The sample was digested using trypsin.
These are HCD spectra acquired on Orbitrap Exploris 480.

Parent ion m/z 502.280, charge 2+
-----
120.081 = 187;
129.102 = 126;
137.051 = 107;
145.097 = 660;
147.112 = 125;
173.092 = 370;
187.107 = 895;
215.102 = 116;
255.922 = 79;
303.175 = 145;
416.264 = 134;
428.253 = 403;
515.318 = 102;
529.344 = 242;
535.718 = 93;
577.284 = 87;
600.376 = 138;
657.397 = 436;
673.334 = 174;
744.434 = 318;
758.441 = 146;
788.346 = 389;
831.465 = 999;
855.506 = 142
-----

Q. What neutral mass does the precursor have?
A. Take the m/z, subtract 1.00728, multiply what remains by 2, and you get 1002.545 Da.

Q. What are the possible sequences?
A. TASSGALIGAR
P(correct): 99%

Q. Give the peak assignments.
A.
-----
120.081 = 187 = ?;
129.102 = 126 = ?;
137.051 = 107 = ?;
145.097 = 660 = a2;
147.112 = 125 = ?;
173.092 = 370 = b2;
187.107 = 895 = ?;
215.102 = 116 = ?;
255.922 = 79 = ?;
303.175 = 145 = y3;
416.264 = 134 = y4;
428.253 = 403 = ?;
515.318 = 102 = ?;
529.344 = 242 = y5;
535.718 = 93 = ?;
577.284 = 87 = ?;
600.376 = 138 = y6;
657.397 = 436 = y7;
673.334 = 174 = ?;
744.434 = 318 = y8;
758.441 = 146 = ?;
788.346 = 389 = ?;
831.465 = 999 = y9;
855.506 = 142 = ?
-----

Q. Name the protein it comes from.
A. DAK2 domain-containing protein (CPZ25_006650, A0A4P9C6I4), residues 71 to 81.

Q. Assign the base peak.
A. At m/z 831.465: y9, corresponding to the last 9 residues (SSGALIGAR), charge 1+.

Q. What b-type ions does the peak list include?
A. b2.

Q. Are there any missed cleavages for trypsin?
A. Missed sites: 0.